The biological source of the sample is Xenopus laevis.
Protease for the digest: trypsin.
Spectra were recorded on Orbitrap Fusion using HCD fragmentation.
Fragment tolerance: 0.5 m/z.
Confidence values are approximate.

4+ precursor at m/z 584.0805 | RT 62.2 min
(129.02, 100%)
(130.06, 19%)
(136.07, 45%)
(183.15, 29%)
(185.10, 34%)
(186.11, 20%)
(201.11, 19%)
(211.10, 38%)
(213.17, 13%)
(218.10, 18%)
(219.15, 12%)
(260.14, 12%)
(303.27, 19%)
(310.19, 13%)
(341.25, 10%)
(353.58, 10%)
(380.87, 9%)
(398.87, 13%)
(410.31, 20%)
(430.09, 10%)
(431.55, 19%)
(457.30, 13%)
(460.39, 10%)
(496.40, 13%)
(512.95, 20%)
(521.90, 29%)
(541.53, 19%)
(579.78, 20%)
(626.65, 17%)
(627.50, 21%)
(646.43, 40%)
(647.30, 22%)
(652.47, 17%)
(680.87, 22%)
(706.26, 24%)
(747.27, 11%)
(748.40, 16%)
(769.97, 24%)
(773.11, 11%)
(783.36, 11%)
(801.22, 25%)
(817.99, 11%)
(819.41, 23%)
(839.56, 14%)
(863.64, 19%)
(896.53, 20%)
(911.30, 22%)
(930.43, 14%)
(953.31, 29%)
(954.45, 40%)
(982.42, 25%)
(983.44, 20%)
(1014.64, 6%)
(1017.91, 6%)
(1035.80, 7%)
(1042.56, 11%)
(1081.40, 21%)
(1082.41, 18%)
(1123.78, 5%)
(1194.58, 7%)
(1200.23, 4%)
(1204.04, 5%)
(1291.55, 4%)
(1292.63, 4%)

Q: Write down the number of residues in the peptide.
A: Number of residues: 22.

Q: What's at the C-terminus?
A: Residue: lysine (K).

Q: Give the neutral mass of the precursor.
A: Subtract 1.00728 from the m/z and multiply the result by 4: 2332.293 Da.

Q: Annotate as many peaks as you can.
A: 218.10 y2, 911.30 y8, 982.42 y9, 1081.40 y10, 1194.58 y11, 1291.55 y12, 646.43 y12^2, 896.53 y16^2, 801.22 b8, 1042.56 b10, 521.90 b10^2, 626.65 b12^2, 819.41 b16^2, 706.26 b20^3, 129.02 y1-18, 398.87 y7^2 or y11^3, 579.78 precursor-18^4, 983.44 y9 13C, 1082.41 y10 13C, 1292.63 y12 13C

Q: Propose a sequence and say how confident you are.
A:
1) KEGGLGQMKIPLVADVQHTIAK - secure, 99%

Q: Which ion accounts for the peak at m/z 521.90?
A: The peak at m/z 521.90 is the ion b10^2, which here means the first 10 residues (KEGGLGQMKI), charge 2+.

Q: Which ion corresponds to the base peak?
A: The peak at m/z 129.02 belongs to y1-18, i.e. the last residue (K), charge 1+ after loss of water.